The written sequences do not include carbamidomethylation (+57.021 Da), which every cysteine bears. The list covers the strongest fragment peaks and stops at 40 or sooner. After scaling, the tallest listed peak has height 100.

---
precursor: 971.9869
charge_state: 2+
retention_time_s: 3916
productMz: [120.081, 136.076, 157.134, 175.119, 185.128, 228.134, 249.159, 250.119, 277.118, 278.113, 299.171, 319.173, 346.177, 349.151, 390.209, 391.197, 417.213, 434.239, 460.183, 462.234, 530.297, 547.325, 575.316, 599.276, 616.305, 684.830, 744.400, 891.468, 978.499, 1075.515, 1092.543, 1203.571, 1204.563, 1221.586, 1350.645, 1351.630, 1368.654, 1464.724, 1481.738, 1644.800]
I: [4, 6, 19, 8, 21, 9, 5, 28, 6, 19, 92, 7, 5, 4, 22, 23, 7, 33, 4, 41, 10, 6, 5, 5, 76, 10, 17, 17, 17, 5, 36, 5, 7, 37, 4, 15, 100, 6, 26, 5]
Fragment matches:
175.119: y1 +R
319.173: y3 +GS
390.209: y4 +A
616.305: y6 +PE
744.400: y7 +K
891.468: y8 +F
978.499: y9 +S
1092.543: y10 +N
1221.586: y11 +E
1368.654: y12 +F
684.830: y12 2+
1481.738: y13 +I
1644.800: y14 +Y
185.128: b2 +AL
299.171: b3 +N
462.234: b4 +Y
575.316: b5 +I
599.276: y6-NH3
1075.515: y10-NH3
1203.571: y11-H2O
1204.563: y11-NH3
1350.645: y12-H2O
1351.630: y12-NH3
1464.724: y13-NH3
157.134: a2
434.239: a4
547.325: a5
228.134: internal LN
250.119: internal NY-CO
277.118: internal FE
278.113: internal NY
349.151: internal NSF
391.197: internal LNY
120.081: Imm-F
136.076: Imm-Y
Suggested sequence: ALNYIFENSFKPEAGSR - secure
Modified residues: none
Monoisotopic mass: 1941.9585 Da
Error: +0.4 ppm
From protein: Collagen alpha-1(XIV) chain (COL14A1, Q05707)
Residues: 240-256
Observed mass: 1941.959 Da
Order not shown by the fragments: A1-L2, P12-E13, G15-S16

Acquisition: Source species: Homo sapiens. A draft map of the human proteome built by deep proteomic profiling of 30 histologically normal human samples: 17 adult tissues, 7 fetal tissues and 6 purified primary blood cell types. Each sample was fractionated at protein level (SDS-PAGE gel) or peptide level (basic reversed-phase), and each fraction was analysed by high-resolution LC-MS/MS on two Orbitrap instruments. Sample conditions: clinical group: histologically normal; time: adult; material: urinary bladder; extract: basic reversed-phase peptide fractionation; method: basic reversed-phase fractionation, LTQ Orbitrap Elite; fraction: 04. Fragmented using HCD.